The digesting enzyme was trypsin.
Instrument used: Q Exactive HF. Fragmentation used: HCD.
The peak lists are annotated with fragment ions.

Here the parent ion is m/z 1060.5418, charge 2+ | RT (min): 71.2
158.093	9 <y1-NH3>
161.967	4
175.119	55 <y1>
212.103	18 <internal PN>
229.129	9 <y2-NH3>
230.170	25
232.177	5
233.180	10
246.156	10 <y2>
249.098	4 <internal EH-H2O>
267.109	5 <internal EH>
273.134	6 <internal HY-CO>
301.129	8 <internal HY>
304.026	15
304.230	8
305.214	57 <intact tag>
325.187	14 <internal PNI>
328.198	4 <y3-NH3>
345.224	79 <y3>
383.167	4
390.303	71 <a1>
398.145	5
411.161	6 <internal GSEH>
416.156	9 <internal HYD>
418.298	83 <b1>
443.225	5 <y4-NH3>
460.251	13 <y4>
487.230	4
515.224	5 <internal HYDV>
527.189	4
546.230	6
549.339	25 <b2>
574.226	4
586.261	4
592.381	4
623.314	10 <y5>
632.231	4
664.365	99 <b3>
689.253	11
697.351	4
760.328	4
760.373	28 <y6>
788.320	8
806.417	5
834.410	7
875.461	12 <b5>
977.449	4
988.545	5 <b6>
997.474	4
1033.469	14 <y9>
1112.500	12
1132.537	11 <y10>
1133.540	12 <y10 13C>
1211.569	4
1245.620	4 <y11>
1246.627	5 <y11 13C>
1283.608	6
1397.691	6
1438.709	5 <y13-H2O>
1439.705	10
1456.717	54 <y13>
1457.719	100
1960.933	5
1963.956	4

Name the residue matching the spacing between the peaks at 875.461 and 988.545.
The observed gap, 113.084, agrees with the residue mass of leucine or isoleucine (L/I), 113.084.

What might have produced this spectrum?
* [TMTpro]-IMDPNIVGSEHYDVAR - confident, 99%

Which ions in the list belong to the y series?
y1, y2, y3, y4, y5, y6, y9, y10, y11 and y13.

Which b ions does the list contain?
b1, b2, b3, b5 and b6.

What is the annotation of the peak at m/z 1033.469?
Assignment for m/z 1033.469: y9, i.e. the last 9 residues (GSEHYDVAR), charge 1+.

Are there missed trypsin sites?
It has none.